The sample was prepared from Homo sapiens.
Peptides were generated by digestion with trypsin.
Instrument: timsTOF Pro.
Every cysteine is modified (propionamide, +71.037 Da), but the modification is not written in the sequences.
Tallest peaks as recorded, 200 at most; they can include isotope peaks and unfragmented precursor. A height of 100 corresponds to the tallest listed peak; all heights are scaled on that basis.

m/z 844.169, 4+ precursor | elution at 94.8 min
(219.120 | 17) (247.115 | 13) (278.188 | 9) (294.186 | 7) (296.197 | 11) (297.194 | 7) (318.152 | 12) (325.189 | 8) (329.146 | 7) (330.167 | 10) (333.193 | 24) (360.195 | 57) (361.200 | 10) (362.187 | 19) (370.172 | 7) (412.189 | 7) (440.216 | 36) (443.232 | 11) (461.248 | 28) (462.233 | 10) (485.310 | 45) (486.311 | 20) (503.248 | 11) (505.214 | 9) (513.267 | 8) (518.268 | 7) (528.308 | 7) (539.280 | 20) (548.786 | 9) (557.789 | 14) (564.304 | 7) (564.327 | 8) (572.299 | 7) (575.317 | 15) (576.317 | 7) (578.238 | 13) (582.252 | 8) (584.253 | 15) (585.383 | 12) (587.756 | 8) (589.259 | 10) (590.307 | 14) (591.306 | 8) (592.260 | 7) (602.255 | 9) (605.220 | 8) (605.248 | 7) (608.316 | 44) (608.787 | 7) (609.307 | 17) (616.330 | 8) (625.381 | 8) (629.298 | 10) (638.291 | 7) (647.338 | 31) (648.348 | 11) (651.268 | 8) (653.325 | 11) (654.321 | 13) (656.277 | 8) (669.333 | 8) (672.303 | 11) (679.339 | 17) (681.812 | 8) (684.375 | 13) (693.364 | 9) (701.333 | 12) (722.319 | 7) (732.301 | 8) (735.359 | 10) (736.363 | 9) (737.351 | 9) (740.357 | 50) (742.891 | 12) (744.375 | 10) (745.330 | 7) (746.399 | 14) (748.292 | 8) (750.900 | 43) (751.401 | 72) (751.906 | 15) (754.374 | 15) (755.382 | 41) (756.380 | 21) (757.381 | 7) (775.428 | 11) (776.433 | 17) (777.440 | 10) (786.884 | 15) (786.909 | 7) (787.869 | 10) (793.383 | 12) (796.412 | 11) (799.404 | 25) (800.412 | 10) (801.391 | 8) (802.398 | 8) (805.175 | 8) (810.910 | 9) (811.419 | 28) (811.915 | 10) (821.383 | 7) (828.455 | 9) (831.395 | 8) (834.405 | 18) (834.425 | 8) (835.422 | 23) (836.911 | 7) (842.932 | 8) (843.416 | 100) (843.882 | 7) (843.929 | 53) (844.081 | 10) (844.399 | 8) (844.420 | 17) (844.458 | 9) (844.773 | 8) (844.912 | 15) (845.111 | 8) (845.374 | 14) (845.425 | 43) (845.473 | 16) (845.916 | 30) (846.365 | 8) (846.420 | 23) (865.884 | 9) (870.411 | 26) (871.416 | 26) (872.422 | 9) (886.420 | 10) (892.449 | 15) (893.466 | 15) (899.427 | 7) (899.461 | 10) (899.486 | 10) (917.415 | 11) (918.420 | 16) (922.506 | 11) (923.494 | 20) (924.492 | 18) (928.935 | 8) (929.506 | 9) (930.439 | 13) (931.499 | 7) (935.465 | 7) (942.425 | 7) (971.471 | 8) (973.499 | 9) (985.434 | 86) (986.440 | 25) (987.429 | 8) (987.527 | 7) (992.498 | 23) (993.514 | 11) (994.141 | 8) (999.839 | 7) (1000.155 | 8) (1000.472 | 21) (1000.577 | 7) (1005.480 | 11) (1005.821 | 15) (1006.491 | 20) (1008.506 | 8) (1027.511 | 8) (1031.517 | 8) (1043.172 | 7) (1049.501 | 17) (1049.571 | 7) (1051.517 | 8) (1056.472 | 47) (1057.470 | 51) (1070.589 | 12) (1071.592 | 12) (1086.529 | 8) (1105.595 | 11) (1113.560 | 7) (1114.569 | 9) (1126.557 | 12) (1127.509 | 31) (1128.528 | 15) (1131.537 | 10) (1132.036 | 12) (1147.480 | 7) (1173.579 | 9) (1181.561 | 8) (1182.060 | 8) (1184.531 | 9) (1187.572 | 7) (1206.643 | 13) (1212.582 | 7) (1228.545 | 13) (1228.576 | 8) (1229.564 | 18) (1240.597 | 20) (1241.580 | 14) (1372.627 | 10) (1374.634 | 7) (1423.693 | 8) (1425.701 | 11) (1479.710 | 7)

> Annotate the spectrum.
y3 (333.193) | y4 (461.248) | y5 (608.316) | y6 (755.382) | y7 (870.411) | y8 (985.434) | y9 (1056.472) | y10 (1127.509) | y11 (1228.545) | y17 2+ (928.935) | y19 2+ (1049.501) | y21 2+ (1181.561) | y28 3+ (1005.480) | y29 3+ (1043.172) | b2 (247.115) | b3 (360.195) | b7 (684.375) | b8 (799.404) | b11 (1113.560) | y4-H2O (443.232) | y5-H2O (590.307) | y22-H2O 2+ (1229.564) | b3-CH4SO (296.197) | b26-H2O 2+ (1374.634) | a2 (219.120) | int(IPGG) (325.189) | int(DVN) (329.146) | int(PSQG) (370.172) | int(PGGID) (440.216) | int(PGGIDV) (539.280) | b3 13C (361.200) | y5-H2O 13C (591.306) | y6 13C (756.380) | y6 13C2 (757.381) | b8 13C (800.412) | y7 13C (871.416) | y7 13C2 (872.422) | y8 13C (986.440) | y28 3+ 13C (1005.821) | y9 13C (1057.470) | b11 13C (1114.569) | y21 2+ 13C (1182.060)

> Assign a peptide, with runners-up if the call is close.
M[+15.9949]VIPGGIDVNTYLQKPSQGMTAADDFFQGTR (high, 99%)

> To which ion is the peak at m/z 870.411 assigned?
m/z 870.411 corresponds to y7, i.e. the last 7 residues (DFFQGTR), charge 1+.

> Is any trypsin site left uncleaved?
It has none.